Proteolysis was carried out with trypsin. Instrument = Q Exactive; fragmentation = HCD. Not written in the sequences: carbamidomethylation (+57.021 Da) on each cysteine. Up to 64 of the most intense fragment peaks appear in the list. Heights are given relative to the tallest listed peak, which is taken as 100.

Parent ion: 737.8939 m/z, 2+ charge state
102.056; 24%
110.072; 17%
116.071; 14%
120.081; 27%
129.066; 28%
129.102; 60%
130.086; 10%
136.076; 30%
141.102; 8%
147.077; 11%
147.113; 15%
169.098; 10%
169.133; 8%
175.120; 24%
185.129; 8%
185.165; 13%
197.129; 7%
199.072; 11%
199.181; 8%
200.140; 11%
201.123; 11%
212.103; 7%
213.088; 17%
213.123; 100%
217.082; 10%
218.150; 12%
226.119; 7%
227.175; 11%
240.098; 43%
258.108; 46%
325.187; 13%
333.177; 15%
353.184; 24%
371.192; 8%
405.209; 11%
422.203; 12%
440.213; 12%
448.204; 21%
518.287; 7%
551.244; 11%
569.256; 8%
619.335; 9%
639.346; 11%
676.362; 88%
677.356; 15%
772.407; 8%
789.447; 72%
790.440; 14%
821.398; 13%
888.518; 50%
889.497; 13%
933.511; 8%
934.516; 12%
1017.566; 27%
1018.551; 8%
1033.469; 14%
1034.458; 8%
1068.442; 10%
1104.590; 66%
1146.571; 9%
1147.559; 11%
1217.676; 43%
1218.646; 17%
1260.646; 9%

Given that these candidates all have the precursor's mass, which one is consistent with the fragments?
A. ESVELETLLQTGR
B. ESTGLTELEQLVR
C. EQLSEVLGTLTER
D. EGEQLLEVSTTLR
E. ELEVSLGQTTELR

C = EQLSEVLGTLTER. b and y ions matched in the spectrum: 2 for A, 2 for B, 12 for C, 1 for D and 3 for E.

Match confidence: high, 99%
Peak labels:
y1 175.120
y3 405.209
y4 518.287
y5 619.335
y6 676.362
y7 789.447
y8 888.518
y9 1017.566
y10 1104.590
y11 1217.676
b2 258.108
b3 371.192
b2-H2O 240.098
b3-H2O 353.184
b4-H2O 440.213
b5-H2O 569.256
a1 102.056
SE-H2O internal 199.072
LS internal 201.123
SE internal 217.082